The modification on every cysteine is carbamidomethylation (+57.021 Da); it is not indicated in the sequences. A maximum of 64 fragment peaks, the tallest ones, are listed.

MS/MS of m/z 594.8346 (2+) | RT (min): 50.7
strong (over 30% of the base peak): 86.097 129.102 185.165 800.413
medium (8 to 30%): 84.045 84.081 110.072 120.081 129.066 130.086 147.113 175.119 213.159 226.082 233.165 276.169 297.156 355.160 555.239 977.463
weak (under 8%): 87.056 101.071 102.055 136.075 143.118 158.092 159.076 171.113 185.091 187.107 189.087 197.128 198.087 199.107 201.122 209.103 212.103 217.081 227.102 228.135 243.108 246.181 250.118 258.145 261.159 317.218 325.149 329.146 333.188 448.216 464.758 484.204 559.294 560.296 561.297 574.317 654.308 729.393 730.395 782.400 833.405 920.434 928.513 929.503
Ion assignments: E-H2O immonium (84.045), K-NH3 immonium (84.081), L/I immonium (86.097), Q immonium (101.071), E immonium (102.055), F immonium (120.081), y1-H2O (129.102), y1-NH3 (130.086), y1 (147.113), a2 (233.165), y2 (246.181), b2 (261.159), y3 (317.218), int(QEA) (329.146), int(PEQ) (355.160), y8^2 (464.758), int(PEQE) (484.204), int(PEQEA) (555.239), y5 (574.317), int(PEQEAV) (654.308), y7-H2O (782.400), y7 (800.413), y8 (928.513)
Potential peptides:
1) LFKPEQEAVK (high)
Formula: C55H89N13O16; Precursor mass error: -0.3 ppm; Cleavages seen: 6 of 9; Source protein: Thioredoxin domain-containing protein 5 (txndc5, F1R184); Taxon: Danio rerio; Precursor neutral mass: 1187.655 Da
Probable second peptide in the scan: VIGSGTNLDSAR, 2+, precursor 595.31. Ions: y1 (175.119), b2 (213.159), y3 (333.188), y4 (448.216), y5 (561.297), y8 (833.405), y10 (977.463)

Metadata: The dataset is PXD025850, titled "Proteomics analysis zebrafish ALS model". The sample derives from Danio rerio. Recorded for this sample: material: whole larvae; time: 6 days post fertilization. For digestion, trypsin was used. Tandem mass spectra were obtained on Q Exactive.